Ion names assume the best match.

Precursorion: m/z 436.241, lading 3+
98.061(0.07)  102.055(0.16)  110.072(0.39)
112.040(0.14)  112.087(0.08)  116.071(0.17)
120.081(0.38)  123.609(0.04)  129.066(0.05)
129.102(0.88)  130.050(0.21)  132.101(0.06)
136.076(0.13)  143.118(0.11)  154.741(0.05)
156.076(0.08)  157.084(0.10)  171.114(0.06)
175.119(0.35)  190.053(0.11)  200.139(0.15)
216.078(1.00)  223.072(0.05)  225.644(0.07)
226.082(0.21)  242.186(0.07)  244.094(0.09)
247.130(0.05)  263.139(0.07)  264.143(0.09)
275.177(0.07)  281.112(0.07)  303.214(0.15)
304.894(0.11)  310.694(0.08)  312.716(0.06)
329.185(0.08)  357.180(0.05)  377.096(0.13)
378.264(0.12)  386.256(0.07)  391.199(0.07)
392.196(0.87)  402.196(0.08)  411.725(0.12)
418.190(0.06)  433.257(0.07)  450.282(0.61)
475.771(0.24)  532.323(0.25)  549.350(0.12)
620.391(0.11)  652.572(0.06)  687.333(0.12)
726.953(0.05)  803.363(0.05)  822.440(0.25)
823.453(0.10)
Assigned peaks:
- a1, 102.055
- Imm-R-NH3, 112.087
- Imm-F, 120.081
- b1, 130.050
- y1, 175.119
- y3²⁺, 225.644
- b2-H2O, 226.082
- b2, 244.094
- y4²⁺, 275.177
- y2, 303.214
- y5²⁺, 310.694
- a3, 329.185
- b3, 357.180
- internal-KSDA, 402.196
- y7²⁺, 411.725
- y3-NH3, 433.257
- y3, 450.282
- y8²⁺, 475.771
- y9²⁺, 532.323
- y4, 549.350
- y5, 620.391
- b6, 687.333
- y7, 822.440
Proposed sequence: (ac)-SNLKSDAVFKR
How sure: confident
Also possible: none
Elemental formula: C57H95N17O18
Theoretical neutral mass: 1305.7041 Da
Matched intensity: 41%
Bond coverage: 9 of 10
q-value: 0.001
Protein: SCP2 domain-containing protein (HERILL_LOCUS13746, A0A7R8V369)
Protein's organism: Hermetia illucens

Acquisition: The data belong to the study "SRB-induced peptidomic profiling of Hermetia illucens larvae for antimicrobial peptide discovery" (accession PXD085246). The biological material was derived from Hermetia illucens. The sample: material: whole larvae; time: fifth-instar larvae, 24 h after challenge; treatment: untreated control; extract: 8 M urea lysate, ultrafiltration filtrate (peptides). Protease treatment was omitted before the peptides were measured. The mass spectrometer used was Q Exactive HF-X, with HCD as the fragmentation method.